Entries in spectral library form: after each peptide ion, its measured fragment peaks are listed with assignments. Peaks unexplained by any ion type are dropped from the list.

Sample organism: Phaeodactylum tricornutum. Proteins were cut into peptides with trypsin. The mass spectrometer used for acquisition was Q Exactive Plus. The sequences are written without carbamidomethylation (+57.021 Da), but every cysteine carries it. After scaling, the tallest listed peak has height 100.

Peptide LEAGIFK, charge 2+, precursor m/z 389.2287
664.363: 5 [y6]
646.353: 1 [y6-H2O]
535.322: 6 [y5]
464.285: 2 [y4]
371.190: 1 [b4]
343.197: 1 [a4]
294.180: 12 [y2]
276.169: 2 [y2-H2O]
258.108: 2 [int EAG]
243.133: 5 [b2]
242.149: 5 [int AGI]
215.138: 14 [a2]
147.112: 11 [y1]
130.086: 4 [y1-NH3]
129.102: 10 [y1-H2O]
120.081: 8 [immonium F]
102.055: 3 [immonium E]
86.097: 100 [immonium L/I]
84.081: 5 [immonium K-NH3]
84.045: 2 [immonium E-H2O]
Reliability: 0.99